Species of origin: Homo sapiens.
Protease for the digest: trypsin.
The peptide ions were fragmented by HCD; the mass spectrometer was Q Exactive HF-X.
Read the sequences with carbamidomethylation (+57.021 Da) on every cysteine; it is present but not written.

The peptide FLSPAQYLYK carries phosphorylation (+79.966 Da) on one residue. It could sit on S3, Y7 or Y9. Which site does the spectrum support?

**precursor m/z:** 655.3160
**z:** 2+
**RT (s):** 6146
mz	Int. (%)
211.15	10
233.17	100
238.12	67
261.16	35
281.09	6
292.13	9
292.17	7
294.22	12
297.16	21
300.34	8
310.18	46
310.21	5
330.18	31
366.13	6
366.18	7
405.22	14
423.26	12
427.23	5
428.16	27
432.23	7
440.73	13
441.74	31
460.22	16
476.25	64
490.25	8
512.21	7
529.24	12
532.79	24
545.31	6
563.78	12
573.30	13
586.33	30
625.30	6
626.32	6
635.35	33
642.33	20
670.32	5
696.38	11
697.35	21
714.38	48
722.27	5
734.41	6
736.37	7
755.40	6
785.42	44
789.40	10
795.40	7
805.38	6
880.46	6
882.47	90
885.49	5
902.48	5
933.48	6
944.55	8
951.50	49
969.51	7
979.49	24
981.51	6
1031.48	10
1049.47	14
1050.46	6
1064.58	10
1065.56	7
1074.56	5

With the modification at S3, the peptide reads FLS[Phospho]PAQYLYK. Looking at y5 at 714.38, y6 at 785.42 and y7 at 882.47, the match is with S3, not with Y7. The modification must be on S3, not on Y9, to fit y2 at 310.18, y5 at 714.38 and y7 at 882.47.

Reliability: 99%
Peak assignments: 233.17 [a2], 261.16 [b2], 281.09 [int LS[Phospho]], 292.13 [int QY], 292.17 [y2-H2O], 297.16 [int PAQ], 310.18 [y2], 330.18 [b3-H3PO4], 405.22 [int QYL], 423.26 [y3], 427.23 [b4-H3PO4], 428.16 [b3], 441.74 [y7(2+)], 460.22 [int PAQY], 476.25 [y8-H3PO4(2+)], 532.79 [y9-H3PO4(2+)], 573.30 [int PAQYL], 586.33 [y4], 697.35 [y5-NH3], 714.38 [y5], 736.37 [int PAQYLY], 785.42 [y6], 789.40 [b7-H3PO4], 882.47 [y7], 902.48 [b8-H3PO4], 951.50 [y8-H3PO4], 1049.47 [y8], 1064.58 [y9-H3PO4]